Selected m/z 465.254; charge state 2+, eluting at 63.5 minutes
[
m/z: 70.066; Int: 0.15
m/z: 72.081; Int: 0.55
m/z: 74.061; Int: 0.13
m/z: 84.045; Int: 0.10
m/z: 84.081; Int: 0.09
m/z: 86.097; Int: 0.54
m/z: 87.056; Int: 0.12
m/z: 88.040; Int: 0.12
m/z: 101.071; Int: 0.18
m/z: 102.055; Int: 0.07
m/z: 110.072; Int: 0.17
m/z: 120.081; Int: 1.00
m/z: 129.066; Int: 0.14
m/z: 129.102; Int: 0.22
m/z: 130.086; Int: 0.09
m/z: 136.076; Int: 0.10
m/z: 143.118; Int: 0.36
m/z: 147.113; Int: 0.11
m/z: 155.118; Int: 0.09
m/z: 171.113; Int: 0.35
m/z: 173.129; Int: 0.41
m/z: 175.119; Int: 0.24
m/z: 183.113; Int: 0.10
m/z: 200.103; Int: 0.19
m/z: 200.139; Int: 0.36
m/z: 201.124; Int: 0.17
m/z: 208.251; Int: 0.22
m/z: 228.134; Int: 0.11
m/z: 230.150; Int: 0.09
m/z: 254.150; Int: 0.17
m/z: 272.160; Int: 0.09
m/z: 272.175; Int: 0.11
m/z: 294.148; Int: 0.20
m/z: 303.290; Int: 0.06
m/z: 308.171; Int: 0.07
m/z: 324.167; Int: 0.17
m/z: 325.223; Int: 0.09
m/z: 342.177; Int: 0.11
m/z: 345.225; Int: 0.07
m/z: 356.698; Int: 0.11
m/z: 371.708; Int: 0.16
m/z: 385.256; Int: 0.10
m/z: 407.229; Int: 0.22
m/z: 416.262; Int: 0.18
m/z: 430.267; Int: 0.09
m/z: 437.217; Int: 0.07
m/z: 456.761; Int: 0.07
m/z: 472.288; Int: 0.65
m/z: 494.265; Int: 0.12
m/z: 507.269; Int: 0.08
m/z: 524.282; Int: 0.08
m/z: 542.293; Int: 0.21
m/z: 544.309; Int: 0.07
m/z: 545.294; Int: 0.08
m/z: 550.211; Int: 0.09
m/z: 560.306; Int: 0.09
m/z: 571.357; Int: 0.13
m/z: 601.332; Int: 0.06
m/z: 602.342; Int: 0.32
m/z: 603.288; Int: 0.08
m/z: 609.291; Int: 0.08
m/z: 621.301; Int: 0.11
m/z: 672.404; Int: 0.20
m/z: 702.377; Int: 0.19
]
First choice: GAAQWAAVR [firm]
Modifications: none
Formula: C41H64N14O11
Share of listed intensity explained: 17%
Bonds covered: 6 of 8
Species: Mus musculus
Observed mass: 928.493 Da
Fragment annotation: 72.08 = Imm-V | 602.34 = y5 | 175.12 = y1 | 200.10 = b3 | 416.26 = y4 | 101.07 = a2 | 129.07 = b2 | 84.05 = Imm-Q-NH3 | 345.23 = y3

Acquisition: The biological material was derived from Mus musculus. Sample details: strain: TSGFP trophoblast stem cell line; material: trophoblast stem cells; genotype: Tbl1x-3xFlag overexpression; treatment: PD0325901; dose: 3 µM; extract: anti-FLAG co-immunoprecipitation of nuclear extract, on-bead digest; method: Q Exactive HF. Proteolysis: trypsin. Fragmentation used: HCD.